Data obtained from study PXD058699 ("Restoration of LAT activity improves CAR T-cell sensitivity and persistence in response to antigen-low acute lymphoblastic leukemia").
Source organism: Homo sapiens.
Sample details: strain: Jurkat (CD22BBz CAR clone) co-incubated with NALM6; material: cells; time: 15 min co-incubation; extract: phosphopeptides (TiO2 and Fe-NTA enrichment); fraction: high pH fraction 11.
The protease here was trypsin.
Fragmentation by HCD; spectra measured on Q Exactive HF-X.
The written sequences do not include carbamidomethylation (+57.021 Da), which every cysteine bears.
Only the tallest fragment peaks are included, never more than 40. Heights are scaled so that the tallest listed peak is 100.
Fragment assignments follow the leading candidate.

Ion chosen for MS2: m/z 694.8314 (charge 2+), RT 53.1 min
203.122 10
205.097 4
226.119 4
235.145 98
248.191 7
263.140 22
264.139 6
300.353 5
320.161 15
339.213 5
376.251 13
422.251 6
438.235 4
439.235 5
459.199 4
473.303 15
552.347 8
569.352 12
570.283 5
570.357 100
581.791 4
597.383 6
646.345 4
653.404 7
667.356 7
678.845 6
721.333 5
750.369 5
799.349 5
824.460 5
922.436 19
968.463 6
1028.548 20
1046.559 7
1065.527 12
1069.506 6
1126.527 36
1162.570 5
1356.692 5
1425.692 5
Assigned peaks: y3 376.251 | y4 473.303 | y5 570.357 | y8 922.436 | y9 1069.506 | y10 1126.527 | b2 263.140 | b3 320.161 | y8-H3PO4 824.460 | y10-H3PO4 1028.548 | b7-H3PO4 721.333 | a2 235.145 | GF internal 205.097 | PQ internal 226.119
Match: YVGFGNT[Phospho]PPPQK[Label:2H(4)] 99%
Modified residues: phosphorylation on T7 and a SILAC label on K12
Chemical formula: C61H86[2H]4N15O20P
Precursor error: +0.5 ppm
Backbone bonds with an ion: 6 of 11
Neutral mass: 1387.648 Da